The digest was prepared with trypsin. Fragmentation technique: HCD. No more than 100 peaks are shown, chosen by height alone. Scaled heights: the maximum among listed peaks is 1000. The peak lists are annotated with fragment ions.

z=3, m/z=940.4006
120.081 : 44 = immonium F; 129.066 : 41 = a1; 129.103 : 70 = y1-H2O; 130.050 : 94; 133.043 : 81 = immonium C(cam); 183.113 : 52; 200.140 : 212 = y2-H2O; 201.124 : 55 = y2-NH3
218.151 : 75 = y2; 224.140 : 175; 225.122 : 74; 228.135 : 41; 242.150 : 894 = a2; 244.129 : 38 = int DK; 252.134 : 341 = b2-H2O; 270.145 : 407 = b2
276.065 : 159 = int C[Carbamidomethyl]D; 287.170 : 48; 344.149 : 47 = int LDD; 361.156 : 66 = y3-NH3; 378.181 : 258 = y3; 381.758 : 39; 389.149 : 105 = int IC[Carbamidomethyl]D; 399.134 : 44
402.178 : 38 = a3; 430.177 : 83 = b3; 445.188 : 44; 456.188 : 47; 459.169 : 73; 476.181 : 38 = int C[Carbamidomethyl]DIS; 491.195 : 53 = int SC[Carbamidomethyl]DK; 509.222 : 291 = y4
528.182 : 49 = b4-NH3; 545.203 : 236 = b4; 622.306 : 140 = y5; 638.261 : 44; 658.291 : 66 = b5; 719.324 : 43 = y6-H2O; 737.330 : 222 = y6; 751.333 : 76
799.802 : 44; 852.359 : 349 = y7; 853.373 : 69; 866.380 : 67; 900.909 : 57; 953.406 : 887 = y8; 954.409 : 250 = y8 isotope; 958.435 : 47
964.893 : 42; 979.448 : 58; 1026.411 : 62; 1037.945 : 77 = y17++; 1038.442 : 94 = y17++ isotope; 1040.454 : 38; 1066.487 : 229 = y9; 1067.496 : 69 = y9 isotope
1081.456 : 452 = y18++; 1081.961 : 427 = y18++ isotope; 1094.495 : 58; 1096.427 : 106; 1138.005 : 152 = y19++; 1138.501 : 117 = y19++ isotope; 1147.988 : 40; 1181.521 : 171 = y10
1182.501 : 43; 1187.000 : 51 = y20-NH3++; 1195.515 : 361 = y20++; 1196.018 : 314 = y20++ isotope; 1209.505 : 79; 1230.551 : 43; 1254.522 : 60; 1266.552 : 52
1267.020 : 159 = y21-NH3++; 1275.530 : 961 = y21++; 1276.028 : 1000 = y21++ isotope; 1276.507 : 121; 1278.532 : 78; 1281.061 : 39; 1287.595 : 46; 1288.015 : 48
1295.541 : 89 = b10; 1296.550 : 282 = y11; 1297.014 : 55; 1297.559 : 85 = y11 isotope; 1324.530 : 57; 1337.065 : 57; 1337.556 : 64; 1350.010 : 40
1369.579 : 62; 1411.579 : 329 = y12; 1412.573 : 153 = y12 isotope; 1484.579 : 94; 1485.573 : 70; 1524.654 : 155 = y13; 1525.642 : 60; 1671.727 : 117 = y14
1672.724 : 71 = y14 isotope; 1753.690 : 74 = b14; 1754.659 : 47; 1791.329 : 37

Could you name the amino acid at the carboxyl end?
Lysine (K)

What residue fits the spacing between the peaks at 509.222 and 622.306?
The observed gap, 113.084, agrees with the residue mass of leucine or isoleucine (L/I), 113.084.

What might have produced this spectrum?
1. [Acetyl]-NIC[Carbamidomethyl]DISC[Carbamidomethyl]DKFLDDDITDDIMC[Carbamidomethyl]AK	confident, 99%